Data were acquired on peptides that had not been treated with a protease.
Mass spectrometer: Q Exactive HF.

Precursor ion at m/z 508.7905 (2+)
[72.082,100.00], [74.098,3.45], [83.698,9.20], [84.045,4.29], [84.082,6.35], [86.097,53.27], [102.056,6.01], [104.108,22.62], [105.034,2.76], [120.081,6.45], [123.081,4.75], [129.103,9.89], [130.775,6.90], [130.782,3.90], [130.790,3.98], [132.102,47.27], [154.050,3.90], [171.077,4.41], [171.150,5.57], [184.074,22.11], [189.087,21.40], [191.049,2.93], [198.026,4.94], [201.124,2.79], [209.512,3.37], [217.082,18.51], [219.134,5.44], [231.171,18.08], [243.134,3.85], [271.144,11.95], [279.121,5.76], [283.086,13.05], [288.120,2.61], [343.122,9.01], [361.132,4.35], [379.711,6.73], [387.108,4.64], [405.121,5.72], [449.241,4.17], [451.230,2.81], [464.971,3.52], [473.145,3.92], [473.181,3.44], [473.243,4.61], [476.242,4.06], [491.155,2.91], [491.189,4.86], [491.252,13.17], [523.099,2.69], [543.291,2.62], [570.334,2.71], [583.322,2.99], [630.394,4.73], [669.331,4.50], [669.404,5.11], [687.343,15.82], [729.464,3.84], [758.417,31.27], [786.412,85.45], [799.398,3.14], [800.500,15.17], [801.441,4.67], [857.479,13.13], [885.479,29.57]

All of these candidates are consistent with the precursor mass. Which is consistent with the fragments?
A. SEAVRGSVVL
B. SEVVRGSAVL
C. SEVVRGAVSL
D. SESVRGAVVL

A: SEAVRGSVVL. Count the b and y ions that match: 11 for A, 6 for B, 5 for C and 7 for D.

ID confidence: confident, 99%
Annotation: y1 (132.102), y2 (231.171), y6 (630.394), y7 (729.464), y8 (800.500), b2 (217.082), b3 (288.120), b5 (543.291), b7 (687.343), b8 (786.412), b9 (885.479), b7-H2O (669.331), a2 (189.087), a8 (758.417), imm V (72.082), imm E-H2O (84.045), imm L/I (86.097), imm E (102.056)